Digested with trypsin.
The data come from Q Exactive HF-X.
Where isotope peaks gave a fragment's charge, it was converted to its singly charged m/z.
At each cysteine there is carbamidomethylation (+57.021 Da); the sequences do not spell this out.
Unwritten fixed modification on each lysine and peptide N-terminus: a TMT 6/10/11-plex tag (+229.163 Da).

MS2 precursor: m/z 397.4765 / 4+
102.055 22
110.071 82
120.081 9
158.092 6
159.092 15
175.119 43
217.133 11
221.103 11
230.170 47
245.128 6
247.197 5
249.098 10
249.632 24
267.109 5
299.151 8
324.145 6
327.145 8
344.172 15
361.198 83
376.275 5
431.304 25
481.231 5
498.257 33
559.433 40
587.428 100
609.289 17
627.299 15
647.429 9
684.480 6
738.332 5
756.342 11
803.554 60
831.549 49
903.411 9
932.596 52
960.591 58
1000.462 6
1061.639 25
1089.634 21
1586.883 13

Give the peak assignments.
175.119 → y1 +R
361.198 → y2 +W
498.257 → y3 +H
249.632 → y3++
627.299 → y4 +E
756.342 → y5 +E
903.411 → y6 +F
1000.462 → y7 +P
587.428 → b1 +K
684.480 → b2 +P
831.549 → b3 +F
960.591 → b4 +E
1089.634 → b5 +E
158.092 → y1-NH3
344.172 → y2-NH3
481.231 → y3-NH3
609.289 → y4-H2O
738.332 → y5-H2O
559.433 → a1
803.554 → a3
932.596 → a4
1061.639 → a5
1586.883 → p
217.133 → int. PF-CO
245.128 → int. PF
249.098 → int. EH-H2O
267.109 → int. EH
324.145 → int. HW
102.055 → imm. E
110.071 → imm. H
120.081 → imm. F
159.092 → imm. W
230.170 → cleaved tag

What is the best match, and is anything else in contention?
KPFEEHWR, probability 0.99

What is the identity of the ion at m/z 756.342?
m/z 756.342 is assigned as y5, that is, the last 5 residues (EEHWR), charge 1+.

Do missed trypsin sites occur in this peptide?
Zero missed sites.

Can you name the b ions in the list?
b1, b2, b3, b4 and b5.